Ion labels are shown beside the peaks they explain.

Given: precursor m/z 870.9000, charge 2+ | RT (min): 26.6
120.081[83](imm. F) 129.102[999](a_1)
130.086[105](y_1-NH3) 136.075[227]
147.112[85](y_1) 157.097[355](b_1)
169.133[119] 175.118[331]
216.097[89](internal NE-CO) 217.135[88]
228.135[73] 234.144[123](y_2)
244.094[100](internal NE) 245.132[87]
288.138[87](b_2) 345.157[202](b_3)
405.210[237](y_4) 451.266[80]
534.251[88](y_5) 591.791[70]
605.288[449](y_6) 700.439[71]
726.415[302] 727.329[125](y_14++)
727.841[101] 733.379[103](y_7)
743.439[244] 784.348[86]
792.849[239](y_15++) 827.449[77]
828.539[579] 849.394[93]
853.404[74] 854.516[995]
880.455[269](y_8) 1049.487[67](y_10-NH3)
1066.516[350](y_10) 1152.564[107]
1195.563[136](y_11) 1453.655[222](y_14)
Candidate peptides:
#1 [+43.0058]-LMGSNEGEFKAEGNSK (0.99)
Modified residues: carbamylation on the N-terminus
Molecular formula: C71H113N21O28S
Calculated mass: 1739.7785 Da
Mass error: +4.0 ppm
From protein: Collagen alpha-1(III) chain (COL3A1, P02461)
Position in protein: 1392-1407
Measured neutral mass: 1739.785 Da

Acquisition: organism=Homo sapiens. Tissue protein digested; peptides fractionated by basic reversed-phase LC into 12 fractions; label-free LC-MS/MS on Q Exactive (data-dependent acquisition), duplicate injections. The sample: material: lung tissue; clinical group: lung squamous cell carcinoma tumor; method: label-free LC-MS/MS, Q Exactive, basic reversed-phase fractionation; fraction: bRPLC fraction 03. Protein cleavage by trypsin. Fragmentation used: HCD.